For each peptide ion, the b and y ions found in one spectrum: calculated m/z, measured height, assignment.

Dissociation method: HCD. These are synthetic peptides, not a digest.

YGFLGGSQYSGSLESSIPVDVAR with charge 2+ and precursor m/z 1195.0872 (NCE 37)
175.119/18 <y1>
221.092/16 <b2>
246.156/8 <y2>
345.224/66 <y3>
368.160/20 <b3>
460.251/8 <y4>
559.320/2 <y5>
656.373/100 <y6>
769.457/8 <y7>
810.378/2 <b8>
856.489/9 <y8>
943.521/28 <y9>
1072.563/15 <y10>
1185.647/9 <y11>
1272.679/7 <y12>
1329.701/23 <y13>
1416.733/29 <y14>
1579.796/16 <y15>
1707.855/4 <y16>
1794.887/2 <y17>
1851.908/2 <y18>
1908.930/6 <y19>

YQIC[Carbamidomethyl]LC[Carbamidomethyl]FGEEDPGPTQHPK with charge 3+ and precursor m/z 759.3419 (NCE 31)
147.113/5 <y1>
244.166/24 <y2>
292.129/59 <b2>
354.195/11 <y6^2>
381.224/11 <y3>
382.706/2 <y7^2>
405.213/8 <b3>
431.233/57 <y8^2>
488.746/2 <y9^2>
565.244/6 <b4>
610.331/2 <y5>
646.299/2 <y12^2>
678.328/5 <b5>
707.383/16 <y6>
719.833/2 <y13^2>
764.405/24 <y7>
799.849/7 <y14^2>
838.359/4 <b6>
856.391/4 <y15^2>
861.458/100 <y8>
936.406/6 <y16^2>
976.485/9 <y9>
992.948/7 <y17^2>
1105.527/5 <y10>
1291.591/8 <y12>
1438.660/2 <y13>

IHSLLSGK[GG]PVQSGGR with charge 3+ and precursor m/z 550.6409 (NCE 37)
251.150/27 <b2>
289.162/4 <y3>
302.164/1 <y6^2>
338.182/14 <b3>
350.690/8 <y7^2>
376.194/15 <y4>
451.266/10 <b4>
500.270/2 <y9^2>
504.252/33 <y5>
564.350/9 <b5>
603.321/15 <y6>
651.382/3 <b6>
700.374/100 <y7>
708.404/3 <b7>
738.402/1 <b14^2>
942.512/1 <y8>
950.542/2 <b8>
999.533/3 <y9>
1086.565/5 <y10>
1199.649/2 <y11>

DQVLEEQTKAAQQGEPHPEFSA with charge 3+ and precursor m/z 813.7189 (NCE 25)
177.087/5 <y2>
244.093/100 <b2>
324.155/2 <y3>
343.161/62 <b3>
344.158/7 <y6^2>
456.245/12 <b4>
536.269/3 <b9^2>
549.746/2 <y10^2>
550.251/22 <y5>
571.788/5 <b10^2>
585.288/6 <b5>
607.307/3 <b11^2>
613.775/3 <y11^2>
671.336/4 <b12^2>
714.330/4 <b6>
735.365/4 <b13^2>
748.860/6 <y14^2>
763.876/3 <b14^2>
784.362/25 <y7>
799.384/11 <y15^2>
842.389/3 <b7>
863.413/10 <y16^2>
913.405/2 <y8>
927.935/31 <y17^2>
943.437/3 <b8>
945.453/2 <b17^2>
970.427/21 <y9>
992.456/60 <y18^2>
1048.998/72 <y19^2>
1058.501/2 <b19^2>
1071.532/2 <b9>
1098.532/45 <y20^2>
1132.035/3 <b20^2>
1142.569/2 <b10>
1213.606/5 <b11>
1226.544/6 <y11>
1297.581/3 <y12>
1368.618/3 <y13>

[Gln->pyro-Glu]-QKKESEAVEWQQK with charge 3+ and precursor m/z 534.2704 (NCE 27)
147.113/11 <y1>
240.134/5 <b2>
275.171/10 <y2>
295.158/5 <y4^2>
357.177/7 <b6^2>
359.680/6 <y5^2>
392.695/26 <b7^2>
403.230/9 <y3>
409.214/14 <y6^2>
442.230/31 <b8^2>
497.272/5 <b4>
506.751/12 <b9^2>
589.309/57 <y4>
599.791/4 <b10^2>
713.346/11 <b6>
718.352/100 <y5>
784.384/44 <b7>
817.420/24 <y6>
883.452/13 <b8>
888.457/7 <y7>
1012.495/7 <b9>

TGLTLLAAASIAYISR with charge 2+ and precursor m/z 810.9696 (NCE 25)
175.119/3 <y1>
262.151/8 <y2>
272.160/8 <b3>
373.208/11 <b4>
375.235/10 <y3>
486.292/24 <b5>
538.298/19 <y4>
568.327/1 <y11^2>
599.376/24 <b6>
609.336/25 <y5>
624.869/2 <y12^2>
670.413/16 <b7>
722.420/17 <y6>
741.451/15 <b8>
809.452/50 <y7>
812.488/14 <b9>
880.489/57 <y8>
899.520/5 <b10>
951.526/77 <y9>
1012.604/1 <b11>
1022.563/100 <y10>
1083.641/2 <b12>
1135.647/63 <y11>
1246.704/3 <b13>
1248.731/16 <y12>
1349.779/8 <y13>